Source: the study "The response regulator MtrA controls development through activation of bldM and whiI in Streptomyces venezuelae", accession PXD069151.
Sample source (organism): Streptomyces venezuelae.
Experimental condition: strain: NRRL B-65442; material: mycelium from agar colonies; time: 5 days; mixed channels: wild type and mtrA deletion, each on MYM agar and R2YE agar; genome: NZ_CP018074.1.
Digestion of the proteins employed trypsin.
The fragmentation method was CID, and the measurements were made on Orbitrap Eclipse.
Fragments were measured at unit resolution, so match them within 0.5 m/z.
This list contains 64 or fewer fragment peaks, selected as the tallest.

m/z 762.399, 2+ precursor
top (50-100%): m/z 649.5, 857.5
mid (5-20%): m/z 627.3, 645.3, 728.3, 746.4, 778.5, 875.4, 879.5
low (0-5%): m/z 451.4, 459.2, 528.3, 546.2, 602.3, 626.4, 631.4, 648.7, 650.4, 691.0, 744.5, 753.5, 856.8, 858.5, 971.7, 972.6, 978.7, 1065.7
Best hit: [+42.0106]-TEWSVTEPTK[+304.2071]
ID confidence: firm
Modified residues: acetylation on the N-terminus and a TMTpro tag on K10 | Formula: C62[13C]7H107N13[15N]2O23 | Calculated monoisotopic mass: 1522.7840 Da | Explained intensity: 93% | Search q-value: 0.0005 | Protein: DUF4097 domain-containing protein (DEJ46_12710, A0A5P2AUH1) | Precursor neutral mass: 1522.783 Da | Order not fixed by the main ion series: T1-E2, P8-T9
Peaks accounted for: y1 = 451.4, b3 = 459.2, b4-H2O = 528.3, b4 = 546.2, y8 2+ = 626.4, b5-H2O = 627.3, y3-H2O = 631.4, b5 = 645.3, y3 = 649.5, y3 13C = 650.4, b6-H2O = 728.3, b6 = 746.4, parent-H2O 2+ = 753.5, y4 = 778.5, b7-H2O = 857.5, b7 = 875.4, y5 = 879.5, y6 = 978.7, y7 = 1065.7